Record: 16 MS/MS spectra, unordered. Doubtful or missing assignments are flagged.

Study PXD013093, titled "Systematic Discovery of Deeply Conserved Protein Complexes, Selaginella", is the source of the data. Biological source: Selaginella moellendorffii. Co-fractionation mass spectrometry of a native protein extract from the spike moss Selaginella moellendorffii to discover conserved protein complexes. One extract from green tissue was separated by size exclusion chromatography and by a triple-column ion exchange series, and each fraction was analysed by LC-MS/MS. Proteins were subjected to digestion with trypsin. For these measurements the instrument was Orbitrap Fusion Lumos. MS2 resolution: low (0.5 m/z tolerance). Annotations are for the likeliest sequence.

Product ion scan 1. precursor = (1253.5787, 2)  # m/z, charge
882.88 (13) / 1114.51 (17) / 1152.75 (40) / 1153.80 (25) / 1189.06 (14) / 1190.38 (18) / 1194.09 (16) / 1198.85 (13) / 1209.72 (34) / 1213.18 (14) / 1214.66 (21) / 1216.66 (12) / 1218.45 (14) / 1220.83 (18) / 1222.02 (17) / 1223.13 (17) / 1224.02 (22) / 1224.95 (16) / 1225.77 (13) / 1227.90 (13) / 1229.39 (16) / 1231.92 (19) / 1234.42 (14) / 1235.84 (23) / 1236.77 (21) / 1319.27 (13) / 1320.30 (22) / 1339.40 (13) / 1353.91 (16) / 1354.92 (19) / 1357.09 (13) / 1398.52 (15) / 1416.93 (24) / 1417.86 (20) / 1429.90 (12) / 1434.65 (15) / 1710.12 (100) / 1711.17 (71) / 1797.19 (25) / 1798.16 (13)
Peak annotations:
- 1152.75: y10
- 1153.80: y10 M+1
- 1353.91: b12
- 1416.93: y12
- 1417.86: y12 M+1
- 1710.12: y15
- 1711.17: y15 M+1
- 1797.19: y16
- 1798.16: y16 M+1
Candidate: FM[+15.9949]VSVESPPVYTPTEYTVGDDR at M+1 - 45%; other - 55%

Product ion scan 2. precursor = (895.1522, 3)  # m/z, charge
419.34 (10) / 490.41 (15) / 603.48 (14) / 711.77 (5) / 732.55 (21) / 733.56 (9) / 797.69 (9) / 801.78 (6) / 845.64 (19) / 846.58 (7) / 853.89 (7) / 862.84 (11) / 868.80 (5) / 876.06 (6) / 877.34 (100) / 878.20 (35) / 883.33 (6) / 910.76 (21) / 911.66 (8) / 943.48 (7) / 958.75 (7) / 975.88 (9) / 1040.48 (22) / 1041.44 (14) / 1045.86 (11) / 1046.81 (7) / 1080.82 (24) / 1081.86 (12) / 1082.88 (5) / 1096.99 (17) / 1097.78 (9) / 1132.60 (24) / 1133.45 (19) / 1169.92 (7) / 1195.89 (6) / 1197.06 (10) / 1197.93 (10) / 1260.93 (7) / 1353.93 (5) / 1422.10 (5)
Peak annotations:
- 419.34: y3
- 490.41: y4
- 603.48: y5
- 711.77: b13 2+
- 732.55: y6
- 733.56: y6 M+1
- 797.69: b7
- 801.78: y14 2+
- 845.64: y7
- 846.58: y7 M+1
- 853.89: b16-H2O 2+
- 862.84: b16 2+
- 910.76: b8
- 911.66: b8 M+1
- 943.48: y17 2+
- 958.75: y8
- 975.88: b18 2+
- 1040.48: b19 2+
- 1045.86: y9
- 1046.81: y9 M+1
- 1080.82: b10
- 1081.86: b10 M+1
- 1096.99: b20 2+
- 1132.60: b21 2+
- 1195.89: b11
- 1197.06: b22 2+
- 1260.93: y11
- 1422.10: b13
Candidate: LDQVNQVIGIDLLSQSLLELAEDR at M+2 - 65%; LDQVNQVIGIDLLSQ[+0.9840]SLLELAEDR at M+1 - 25%; LDQVN[+0.9840]QVIGIDLLSQSLLELAEDR at M+1 - 5%
The extra dalton could be deamidation or an isotope peak.

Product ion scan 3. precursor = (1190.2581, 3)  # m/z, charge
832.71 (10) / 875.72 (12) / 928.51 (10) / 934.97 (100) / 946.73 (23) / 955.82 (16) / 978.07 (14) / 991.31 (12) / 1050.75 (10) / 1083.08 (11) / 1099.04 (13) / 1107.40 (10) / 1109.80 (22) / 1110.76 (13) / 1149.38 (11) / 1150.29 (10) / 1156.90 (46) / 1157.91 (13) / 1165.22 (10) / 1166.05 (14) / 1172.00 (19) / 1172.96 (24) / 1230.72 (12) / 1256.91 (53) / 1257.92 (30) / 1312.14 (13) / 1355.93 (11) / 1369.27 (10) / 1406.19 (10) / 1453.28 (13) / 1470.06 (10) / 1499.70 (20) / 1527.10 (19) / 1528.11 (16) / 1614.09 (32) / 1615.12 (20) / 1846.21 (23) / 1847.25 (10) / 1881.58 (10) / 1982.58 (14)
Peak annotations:
- 832.71: b8
- 875.72: y7
- 928.51: b16 2+
- 946.73: y8
- 978.07: b17 2+
- 1109.80: y9
- 1110.76: y9 M+1
- 1156.90: b21 2+
- 1230.72: b22 2+
- 1256.91: y10
- 1257.92: y10 M+1
- 1355.93: y11
- 1369.27: y23 2+
Candidate: SGKPSYPDPWVDQVLWVSGN[+0.9840]VFYADWNSLLK - 40%; SGKPSYPDPWVDQVLWVSGNVFYADWNSLLK at M+1 - 30%; SGKPSYPDPWVDQ[+0.9840]VLWVSGNVFYADWNSLLK - 10%; other - 20%

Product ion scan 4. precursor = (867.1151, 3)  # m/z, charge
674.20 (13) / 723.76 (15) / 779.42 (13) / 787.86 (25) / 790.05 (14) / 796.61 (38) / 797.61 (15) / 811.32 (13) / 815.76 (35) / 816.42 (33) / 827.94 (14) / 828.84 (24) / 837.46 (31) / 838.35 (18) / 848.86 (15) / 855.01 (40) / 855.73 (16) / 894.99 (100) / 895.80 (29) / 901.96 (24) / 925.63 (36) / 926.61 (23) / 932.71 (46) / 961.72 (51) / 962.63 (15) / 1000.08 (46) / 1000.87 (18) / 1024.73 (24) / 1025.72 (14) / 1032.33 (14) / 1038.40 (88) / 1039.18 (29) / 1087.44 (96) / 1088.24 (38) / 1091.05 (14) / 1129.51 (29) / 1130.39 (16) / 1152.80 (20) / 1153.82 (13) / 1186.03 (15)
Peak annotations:
- 796.61: y8
- 797.61: y8 M+1
- 828.84: b15-H2O 2+
- 837.46: b15 2+
- 925.63: y9
- 926.61: y9 M+1
- 1024.73: y10
- 1025.72: y10 M+1
- 1129.51: y21 2+
- 1152.80: y11
- 1153.82: y11 M+1
- 1186.03: y22 2+
Candidate: Q[+0.9840]VLPEVGHLLEMVQVEGTFADGTK at M+1 - 35%; QVLPEVGHLLEMVQ[+0.9840]VEGTFADGTK at M+1 - 20%; other - 45%

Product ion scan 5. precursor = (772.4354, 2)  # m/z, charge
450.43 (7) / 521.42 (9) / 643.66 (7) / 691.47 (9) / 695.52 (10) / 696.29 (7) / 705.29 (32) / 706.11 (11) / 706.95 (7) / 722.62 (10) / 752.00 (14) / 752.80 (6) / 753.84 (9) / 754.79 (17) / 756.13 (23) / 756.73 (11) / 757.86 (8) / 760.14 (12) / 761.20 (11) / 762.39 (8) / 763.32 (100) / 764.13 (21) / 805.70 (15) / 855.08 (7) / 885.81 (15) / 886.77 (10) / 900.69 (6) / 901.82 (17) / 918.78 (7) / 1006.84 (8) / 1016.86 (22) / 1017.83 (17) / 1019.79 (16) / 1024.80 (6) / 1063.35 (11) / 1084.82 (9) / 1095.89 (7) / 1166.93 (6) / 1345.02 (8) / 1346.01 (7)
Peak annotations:
- 643.66: y6
- 722.62: y14 2+
- 763.32: p-H2O 2+
- 885.81: y8
- 886.77: y8 M+1
- 900.69: b9
- 1016.86: y9
- 1017.83: y9 M+1
- 1084.82: b11
- 1345.02: y13
- 1346.01: y13 M+1
Candidate: VVDGGVMLEAIQLAK at M+1 - 65%; other - 35%

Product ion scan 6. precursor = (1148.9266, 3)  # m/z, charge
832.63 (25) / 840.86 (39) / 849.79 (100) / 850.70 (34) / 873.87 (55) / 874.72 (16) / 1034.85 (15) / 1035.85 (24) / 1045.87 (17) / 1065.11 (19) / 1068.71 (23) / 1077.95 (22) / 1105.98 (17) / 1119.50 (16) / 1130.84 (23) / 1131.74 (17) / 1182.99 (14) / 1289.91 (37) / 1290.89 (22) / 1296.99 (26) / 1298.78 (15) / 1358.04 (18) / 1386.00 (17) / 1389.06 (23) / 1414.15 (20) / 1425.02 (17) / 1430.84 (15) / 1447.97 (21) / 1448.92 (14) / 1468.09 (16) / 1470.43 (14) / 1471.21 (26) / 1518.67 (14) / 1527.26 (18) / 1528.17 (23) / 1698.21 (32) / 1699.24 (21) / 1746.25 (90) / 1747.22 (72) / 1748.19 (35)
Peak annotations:
- 840.86: b18-H2O 2+
- 849.79: b18 2+
- 873.87: y15 2+
- 1045.87: y9
- 1077.95: b22 2+
- 1130.84: a12
- 1289.91: y11
- 1290.89: y11 M+1
- 1386.00: b15
- 1389.06: y12
- 1414.15: b28 2+
- 1470.43: b29 2+
- 1527.26: b30 2+
- 1698.21: b18
- 1699.24: b18 M+1
- 1746.25: y15
- 1747.22: y15 M+1
Candidate: ESGGTKPATLDTGAVVNVPLFVDEGEEIIIDTR at M+2 - 70%; ESGGTKPATLDTGAVVN[+0.9840]VPLFVDEGEEIIIDTR at M+1 - 20%
The extra dalton could be deamidation or an isotope peak.

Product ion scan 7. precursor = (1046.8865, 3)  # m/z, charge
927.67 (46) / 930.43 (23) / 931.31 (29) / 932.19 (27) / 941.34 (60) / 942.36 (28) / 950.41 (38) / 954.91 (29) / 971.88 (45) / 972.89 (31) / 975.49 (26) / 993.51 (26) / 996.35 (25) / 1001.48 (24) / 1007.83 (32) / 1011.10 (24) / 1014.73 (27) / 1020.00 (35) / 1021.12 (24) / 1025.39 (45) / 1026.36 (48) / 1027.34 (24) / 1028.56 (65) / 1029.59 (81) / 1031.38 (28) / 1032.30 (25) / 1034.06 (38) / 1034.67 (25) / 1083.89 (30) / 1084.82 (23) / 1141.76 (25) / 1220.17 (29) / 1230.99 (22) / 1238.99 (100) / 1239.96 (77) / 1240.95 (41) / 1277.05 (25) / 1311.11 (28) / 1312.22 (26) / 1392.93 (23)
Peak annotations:
- 950.41: b17 2+
- 954.91: y19 2+
- 1001.48: b9
- 1011.10: y20 2+
- 1083.89: b20 2+
- 1141.76: y12
- 1238.99: y13
- 1239.96: y13 M+1
- 1277.05: y25 2+
- 1311.11: b25 2+
Candidate: HLIYGQTTSDLYGSQSFPGISLALANALAK at M+2 - 65%; other - 35%

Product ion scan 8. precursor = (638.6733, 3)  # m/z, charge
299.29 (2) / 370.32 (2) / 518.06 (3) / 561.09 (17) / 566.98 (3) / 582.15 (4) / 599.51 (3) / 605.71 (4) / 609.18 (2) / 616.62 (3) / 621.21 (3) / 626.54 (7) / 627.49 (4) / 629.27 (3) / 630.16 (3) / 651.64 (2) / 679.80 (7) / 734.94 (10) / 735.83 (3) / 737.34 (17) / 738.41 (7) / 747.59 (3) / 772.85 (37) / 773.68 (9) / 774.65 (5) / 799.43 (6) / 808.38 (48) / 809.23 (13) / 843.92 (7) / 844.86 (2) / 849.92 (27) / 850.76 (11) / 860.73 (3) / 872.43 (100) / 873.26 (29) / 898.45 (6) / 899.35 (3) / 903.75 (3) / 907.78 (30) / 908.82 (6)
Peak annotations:
- 299.29: b4
- 370.32: b5
- 679.80: y13 2+
- 737.34: y14 2+
- 772.85: y15 2+
- 808.38: y16 2+
- 843.92: y17 2+
- 872.43: y18 2+
- 907.78: y19 2+
Candidate: VAGAAADAGLN[+0.9840]LDEVKAEAK - 80%; VAGAAADAGLNLDEVKAEAK at M+1 - 10%
The extra dalton could be deamidation or an isotope peak.

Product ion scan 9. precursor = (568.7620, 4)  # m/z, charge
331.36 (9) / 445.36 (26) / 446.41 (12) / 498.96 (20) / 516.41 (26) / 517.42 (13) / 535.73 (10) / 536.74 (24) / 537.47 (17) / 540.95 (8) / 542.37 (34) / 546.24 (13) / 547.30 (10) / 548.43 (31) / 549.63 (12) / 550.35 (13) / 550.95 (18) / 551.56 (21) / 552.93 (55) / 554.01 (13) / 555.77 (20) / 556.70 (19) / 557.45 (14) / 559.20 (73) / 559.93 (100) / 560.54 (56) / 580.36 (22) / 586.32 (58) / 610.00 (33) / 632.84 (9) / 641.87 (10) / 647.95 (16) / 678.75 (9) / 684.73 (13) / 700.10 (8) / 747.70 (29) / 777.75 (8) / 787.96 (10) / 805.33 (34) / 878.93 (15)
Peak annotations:
- 331.36: y3
- 445.36: y4 or b4
- 516.41: y5
- 586.32: b15 3+
- 610.00: y16 3+ or b16 3+
- 647.95: b17 3+
- 684.73: y18 3+
- 700.10: b19 3+
- 747.70: b13 2+
- 805.33: b14 2+
Candidate: GYSHRPDEHATLEDM[+15.9949]ANGVR at M+1 - 45%; other - 55%

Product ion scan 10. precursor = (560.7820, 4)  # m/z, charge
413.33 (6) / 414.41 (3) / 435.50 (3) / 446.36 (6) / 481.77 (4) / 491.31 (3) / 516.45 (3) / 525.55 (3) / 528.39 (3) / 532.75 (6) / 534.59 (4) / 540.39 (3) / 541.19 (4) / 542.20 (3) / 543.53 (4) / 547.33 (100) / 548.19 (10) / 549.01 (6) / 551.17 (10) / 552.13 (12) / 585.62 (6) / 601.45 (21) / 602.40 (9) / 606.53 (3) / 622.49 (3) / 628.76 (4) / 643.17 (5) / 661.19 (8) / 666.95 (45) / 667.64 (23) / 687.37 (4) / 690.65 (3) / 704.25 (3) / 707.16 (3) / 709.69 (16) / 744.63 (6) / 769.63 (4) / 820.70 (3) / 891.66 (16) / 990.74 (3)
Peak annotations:
- 547.33: y13 3+
- 551.17: b9-H2O 2+ or b9-NH3 2+
- 601.45: b5
- 602.40: b5 M+1
- 666.95: y16 3+
- 667.64: b11 2+
- 709.69: y17 3+
Candidate: LKDEDPEKYQSHFSQFIK at M+1 - 98%

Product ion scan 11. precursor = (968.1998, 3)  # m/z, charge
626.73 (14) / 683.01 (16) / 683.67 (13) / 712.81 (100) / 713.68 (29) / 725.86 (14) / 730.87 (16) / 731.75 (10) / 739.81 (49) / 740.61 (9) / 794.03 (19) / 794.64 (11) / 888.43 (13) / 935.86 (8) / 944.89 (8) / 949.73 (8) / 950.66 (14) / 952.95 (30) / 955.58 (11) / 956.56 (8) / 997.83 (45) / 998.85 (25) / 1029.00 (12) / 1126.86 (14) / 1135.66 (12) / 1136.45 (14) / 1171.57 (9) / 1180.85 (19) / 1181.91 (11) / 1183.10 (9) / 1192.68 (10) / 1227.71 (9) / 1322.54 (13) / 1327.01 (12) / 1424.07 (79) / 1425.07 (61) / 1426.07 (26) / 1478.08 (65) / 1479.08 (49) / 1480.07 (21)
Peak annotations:
- 683.67: b14 2+
- 712.81: y13 2+
- 739.81: b15 2+
- 950.66: y17 2+
- 952.95: b19 2+
- 997.83: y9
- 998.85: y9 M+1
- 1029.00: y19 2+
- 1126.86: y10
- 1171.57: b23-H2O 2+
- 1192.68: y22 2+
- 1327.01: y12
- 1424.07: y13
- 1425.07: y13 M+1
Candidate: SDSSAALN[+0.9840]VGVLHLIPSLEPFPLLADPK at M+1 - 80%; SDSSAALNVGVLHLIPSLEPFPLLADPK at M+2 - 10%
The extra dalton could be deamidation or an isotope peak.

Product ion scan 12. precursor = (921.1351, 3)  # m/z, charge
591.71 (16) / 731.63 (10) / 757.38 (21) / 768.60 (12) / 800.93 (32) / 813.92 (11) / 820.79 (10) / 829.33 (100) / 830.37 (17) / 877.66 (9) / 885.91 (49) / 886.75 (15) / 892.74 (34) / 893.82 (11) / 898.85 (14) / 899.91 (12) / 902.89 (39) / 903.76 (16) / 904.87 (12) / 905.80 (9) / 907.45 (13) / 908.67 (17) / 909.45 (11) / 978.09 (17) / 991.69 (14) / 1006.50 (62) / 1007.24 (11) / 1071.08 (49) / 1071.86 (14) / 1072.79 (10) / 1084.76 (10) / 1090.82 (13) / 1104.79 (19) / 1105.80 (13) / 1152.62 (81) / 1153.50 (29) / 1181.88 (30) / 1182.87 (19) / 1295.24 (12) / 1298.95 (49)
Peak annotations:
- 591.71: y11 2+
- 829.33: y16 2+
- 885.91: y17 2+
- 991.69: b10
- 1006.50: y20 2+
- 1084.76: y10
- 1104.79: b11
- 1105.80: b11 M+1
- 1181.88: y11
- 1182.87: y11 M+1
Candidate: ATDGLYEGIAIGGDVFPGSTLSDHVLR at M+1 - 60%; other - 40%

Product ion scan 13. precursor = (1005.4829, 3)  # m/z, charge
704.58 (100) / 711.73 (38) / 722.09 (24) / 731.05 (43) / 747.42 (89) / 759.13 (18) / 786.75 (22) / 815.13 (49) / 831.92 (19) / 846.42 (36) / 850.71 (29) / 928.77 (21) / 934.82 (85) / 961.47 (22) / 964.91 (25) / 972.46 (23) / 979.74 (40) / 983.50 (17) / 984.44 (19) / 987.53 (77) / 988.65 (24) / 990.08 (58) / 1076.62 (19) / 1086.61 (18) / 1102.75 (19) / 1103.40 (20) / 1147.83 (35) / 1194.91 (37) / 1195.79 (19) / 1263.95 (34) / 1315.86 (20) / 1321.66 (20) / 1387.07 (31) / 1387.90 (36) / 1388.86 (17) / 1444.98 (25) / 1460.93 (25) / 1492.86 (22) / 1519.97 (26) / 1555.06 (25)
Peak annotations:
- 722.09: y16-H2O 2+
- 731.05: y16 2+
- 815.13: y18 2+
- 850.71: y19 2+
- 934.82: y21 2+
- 979.74: b10
- 1076.62: y12
- 1102.75: y25 2+
- 1147.83: b12
- 1194.91: y27 2+
- 1263.95: b28 2+
- 1315.86: b14
- 1387.07: y31 2+
- 1460.93: y16
- 1555.06: b17
Candidate: IEESPAPSPAPAPAAPAPASESGN[+0.9840]GEAAAEAAK - 75%; other - 25%

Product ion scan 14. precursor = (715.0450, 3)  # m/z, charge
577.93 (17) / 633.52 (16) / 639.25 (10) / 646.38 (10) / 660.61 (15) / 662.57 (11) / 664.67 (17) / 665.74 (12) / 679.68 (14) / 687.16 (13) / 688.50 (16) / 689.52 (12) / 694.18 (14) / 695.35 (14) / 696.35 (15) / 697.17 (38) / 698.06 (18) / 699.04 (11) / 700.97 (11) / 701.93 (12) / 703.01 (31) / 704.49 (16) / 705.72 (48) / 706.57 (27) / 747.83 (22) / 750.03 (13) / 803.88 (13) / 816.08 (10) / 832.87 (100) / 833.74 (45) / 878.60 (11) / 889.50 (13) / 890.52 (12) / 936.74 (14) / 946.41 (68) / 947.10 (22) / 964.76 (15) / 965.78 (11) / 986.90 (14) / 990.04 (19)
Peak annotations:
- 697.17: y13 2+
- 705.72: b14 2+
- 803.88: y15 2+
- 832.87: y16 2+
- 889.50: y9
- 946.41: y19 2+
Candidate: YSGGIGLTKPDYSAALITADK at M+2 - 80%; other - 20%

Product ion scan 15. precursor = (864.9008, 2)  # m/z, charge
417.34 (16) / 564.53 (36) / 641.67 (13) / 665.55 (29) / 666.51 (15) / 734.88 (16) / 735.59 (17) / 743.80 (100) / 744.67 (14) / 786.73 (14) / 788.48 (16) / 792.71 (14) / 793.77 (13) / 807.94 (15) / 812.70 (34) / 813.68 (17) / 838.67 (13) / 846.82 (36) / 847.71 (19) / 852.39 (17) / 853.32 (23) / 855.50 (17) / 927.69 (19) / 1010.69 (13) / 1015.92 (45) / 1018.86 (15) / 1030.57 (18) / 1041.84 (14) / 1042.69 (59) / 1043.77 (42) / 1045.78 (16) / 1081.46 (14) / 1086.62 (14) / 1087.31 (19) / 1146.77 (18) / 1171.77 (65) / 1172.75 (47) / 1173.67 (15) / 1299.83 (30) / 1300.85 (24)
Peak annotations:
- 417.34: y3
- 564.53: y4
- 641.67: y10-H2O 2+
- 665.55: y5
- 666.51: y5 M+1
- 743.80: y11 2+
- 812.70: y6
- 813.68: y6 M+1
- 855.50: p-H2O 2+
- 927.69: y7
- 1042.69: y8
- 1043.77: y8 M+1
- 1146.77: b9-H2O
- 1171.77: y9
- 1172.75: y9 M+1
- 1299.83: y10
- 1300.85: y10 M+1
Candidate: ELWQEDDFTFLER at M+1 - 99%

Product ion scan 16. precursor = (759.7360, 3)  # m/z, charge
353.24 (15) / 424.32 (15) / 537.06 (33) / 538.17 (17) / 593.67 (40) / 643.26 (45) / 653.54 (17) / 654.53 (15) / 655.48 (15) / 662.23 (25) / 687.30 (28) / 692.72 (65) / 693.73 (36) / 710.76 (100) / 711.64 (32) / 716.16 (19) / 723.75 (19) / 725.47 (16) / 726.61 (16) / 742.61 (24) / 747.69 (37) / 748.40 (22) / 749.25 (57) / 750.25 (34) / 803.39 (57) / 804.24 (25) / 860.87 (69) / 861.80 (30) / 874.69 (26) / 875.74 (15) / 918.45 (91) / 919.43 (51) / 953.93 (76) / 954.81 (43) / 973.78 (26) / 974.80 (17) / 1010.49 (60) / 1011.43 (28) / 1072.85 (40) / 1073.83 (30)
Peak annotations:
- 424.32: b4-NH3
- 537.06: y10 2+
- 593.67: y11 2+
- 662.23: y12 2+
- 710.76: y13 2+
- 725.47: b7-NH3
- 742.61: b7
- 803.39: y15 2+
- 874.69: y8
- 875.74: y8 M+1
- 918.45: y17 2+
- 953.93: y18 2+
- 973.78: y9
- 974.80: y9 M+1
- 1010.49: y19 2+
- 1072.85: y10
- 1073.83: y10 M+1
Candidate: QQLADDAN[+0.9840]PHIVVLPLSSAMR at M+1 - 70%; QQLADDANPHIVVLPLSSAMR at M+2 - 15%
The extra dalton could be deamidation or an isotope peak.